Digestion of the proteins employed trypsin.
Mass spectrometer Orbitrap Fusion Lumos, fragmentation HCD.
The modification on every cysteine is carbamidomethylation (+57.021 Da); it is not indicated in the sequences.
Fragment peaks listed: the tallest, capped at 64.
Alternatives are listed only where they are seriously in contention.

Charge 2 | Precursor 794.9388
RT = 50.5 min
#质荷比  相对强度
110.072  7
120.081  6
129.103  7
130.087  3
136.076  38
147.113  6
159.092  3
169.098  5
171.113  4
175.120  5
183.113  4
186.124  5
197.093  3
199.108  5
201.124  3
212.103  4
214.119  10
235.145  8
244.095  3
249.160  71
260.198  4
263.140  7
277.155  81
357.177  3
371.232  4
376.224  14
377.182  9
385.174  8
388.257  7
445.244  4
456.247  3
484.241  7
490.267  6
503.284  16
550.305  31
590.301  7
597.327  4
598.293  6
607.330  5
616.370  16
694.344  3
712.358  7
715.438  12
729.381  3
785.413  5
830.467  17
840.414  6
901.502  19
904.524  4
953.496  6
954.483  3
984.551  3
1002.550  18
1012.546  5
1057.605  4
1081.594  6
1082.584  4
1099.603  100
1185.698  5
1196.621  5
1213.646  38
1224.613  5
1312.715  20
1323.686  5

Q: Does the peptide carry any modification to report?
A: No, there is none to report.

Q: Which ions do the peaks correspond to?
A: y1 147.113, y2 260.198, y3 388.257, y4 503.284, y5 616.370, y6 715.438, y7 830.467, y8 901.502, y9 1002.550, y10 1099.603, y10²⁺ 550.305, y11 1213.646, y11²⁺ 607.330, y12 1312.715, b2 277.155, b3 376.224, b4 490.267, y1-H2O 129.103, y1-NH3 130.087, y3-NH3 371.232, y10-H2O 1081.594, y10-NH3 1082.584, y11-NH3 1196.621, y13-H2O²⁺ 729.381, a2 249.160, int. PT-CO 171.113, int. VN-CO 186.124, int. PT 199.108, int. NP 212.103, int. VN 214.119, int. YV-CO 235.145, int. DQ 244.095, int. YV 263.140, int. IDQ 357.177, int. YVN 377.182, int. PTAD 385.174, int. VIDQ 456.247, int. PTADV 484.241, int. PTADVI 597.327, imm. Y 136.076

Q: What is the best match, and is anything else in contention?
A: IYVNPTADVIDQLK (90%)

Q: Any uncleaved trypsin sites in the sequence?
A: No.

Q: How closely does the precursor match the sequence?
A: Calculation gives m/z 794.9327, hence an error of +7.7 ppm.